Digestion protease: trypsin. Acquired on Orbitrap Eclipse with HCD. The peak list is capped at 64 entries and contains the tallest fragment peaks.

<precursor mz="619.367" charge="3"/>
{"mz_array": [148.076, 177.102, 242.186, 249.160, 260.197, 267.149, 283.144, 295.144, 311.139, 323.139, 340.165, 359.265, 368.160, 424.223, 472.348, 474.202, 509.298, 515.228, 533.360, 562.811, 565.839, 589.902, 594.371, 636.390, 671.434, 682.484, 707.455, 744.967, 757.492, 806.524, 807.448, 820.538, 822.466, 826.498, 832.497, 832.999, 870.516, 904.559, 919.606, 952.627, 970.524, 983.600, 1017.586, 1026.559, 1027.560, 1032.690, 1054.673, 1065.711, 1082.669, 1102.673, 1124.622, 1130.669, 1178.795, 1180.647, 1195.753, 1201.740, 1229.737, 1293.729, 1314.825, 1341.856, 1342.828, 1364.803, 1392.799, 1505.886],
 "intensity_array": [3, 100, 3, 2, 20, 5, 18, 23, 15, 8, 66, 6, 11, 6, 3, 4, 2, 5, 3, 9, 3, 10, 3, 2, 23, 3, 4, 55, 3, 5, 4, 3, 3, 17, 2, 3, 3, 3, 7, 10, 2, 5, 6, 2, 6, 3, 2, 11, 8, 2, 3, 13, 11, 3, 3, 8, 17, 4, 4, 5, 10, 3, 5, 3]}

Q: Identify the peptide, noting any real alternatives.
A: [Carbamidomethyl]-FYFYLINRPILVLK (highly likely)

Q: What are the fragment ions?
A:
- 177.102: a1+
- 340.165: a2+
- 744.967: y12++
- 671.434: y11++
- 260.197: y2+
- 283.144: int(YF-CO)
- 826.498: y13++
- 311.139: int(YF)
- 1178.795: y10+
- 1065.711: y9+
- 368.160: b2+
- 589.902: y10++
- 952.627: y8+
- 359.265: y3+
- 424.223: int(FYL)
- 1341.856: y11+
- 515.228: b3+
- 474.202: int(YFY)
- 533.360: y9++
- 242.186: y2-H2O+
- 682.484: y6+
- 472.348: y4+

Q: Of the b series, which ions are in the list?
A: b2 and b3.